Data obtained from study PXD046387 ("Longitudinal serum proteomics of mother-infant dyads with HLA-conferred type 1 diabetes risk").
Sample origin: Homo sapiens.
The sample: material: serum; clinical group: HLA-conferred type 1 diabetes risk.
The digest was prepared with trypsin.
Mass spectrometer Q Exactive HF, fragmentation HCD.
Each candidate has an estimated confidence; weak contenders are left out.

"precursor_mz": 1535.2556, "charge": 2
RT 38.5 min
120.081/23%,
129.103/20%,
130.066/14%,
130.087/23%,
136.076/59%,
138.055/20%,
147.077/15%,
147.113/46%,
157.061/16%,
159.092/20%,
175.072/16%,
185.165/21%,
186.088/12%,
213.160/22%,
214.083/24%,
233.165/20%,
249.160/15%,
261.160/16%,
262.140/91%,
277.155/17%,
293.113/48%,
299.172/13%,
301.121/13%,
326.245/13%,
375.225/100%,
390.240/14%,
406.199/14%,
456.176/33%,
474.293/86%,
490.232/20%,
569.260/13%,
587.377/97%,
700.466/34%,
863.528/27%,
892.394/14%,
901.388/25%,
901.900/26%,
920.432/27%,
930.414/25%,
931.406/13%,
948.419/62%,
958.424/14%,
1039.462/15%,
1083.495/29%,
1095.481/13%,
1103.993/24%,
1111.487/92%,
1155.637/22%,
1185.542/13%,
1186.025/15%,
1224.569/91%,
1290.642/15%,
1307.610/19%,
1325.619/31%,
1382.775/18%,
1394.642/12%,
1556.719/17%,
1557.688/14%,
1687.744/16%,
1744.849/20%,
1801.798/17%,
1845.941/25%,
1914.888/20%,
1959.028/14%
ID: FINDYGTHYITSGSMGGIYEYILVIDK
Est. probability: 99%
Monoisotopic mass: 3068.4841 Da | Share of listed intensity explained: 86% | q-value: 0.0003 | Source protein: Complement component C8 alpha chain (C8A, P07357) | Location: 333-359 | Species: Homo sapiens
Labelled peaks:
m/z 120.081: immonium F
m/z 129.103: y1-H2O
m/z 130.087: y1-NH3
m/z 136.076: immonium Y
m/z 147.113: y1
m/z 185.165: internal LV-CO
m/z 213.160: internal LV
m/z 233.165: a2
m/z 249.160: internal YI-CO
m/z 261.160: b2
m/z 262.140: y2
m/z 277.155: internal YI
m/z 293.113: internal YE
m/z 326.245: internal ILV
m/z 375.225: y3
m/z 390.240: internal YIL
m/z 406.199: internal IYE
m/z 456.176: internal YEY
m/z 474.293: y4
m/z 490.232: b4
m/z 569.260: internal IYEY
m/z 587.377: y5
m/z 700.466: y6
m/z 863.528: y7
m/z 892.394: b17-H2O 2+
m/z 901.388: b17 2+
m/z 920.432: a8
m/z 930.414: b8-H2O
m/z 931.406: b8-NH3
m/z 948.419: b8
m/z 1039.462: b19 2+
m/z 1083.495: a9
m/z 1095.481: b20-NH3 2+
m/z 1103.993: b20 2+
m/z 1111.487: b9
m/z 1155.637: y9
m/z 1185.542: b21 2+
m/z 1224.569: b10
m/z 1290.642: y23 2+
m/z 1307.610: b11-H2O
m/z 1325.619: b11
m/z 1382.775: y12
m/z 1394.642: b12-H2O
m/z 1556.719: b14
m/z 1687.744: b15
m/z 1801.798: b17
m/z 1845.941: y17
m/z 1914.888: b18
m/z 1959.028: y18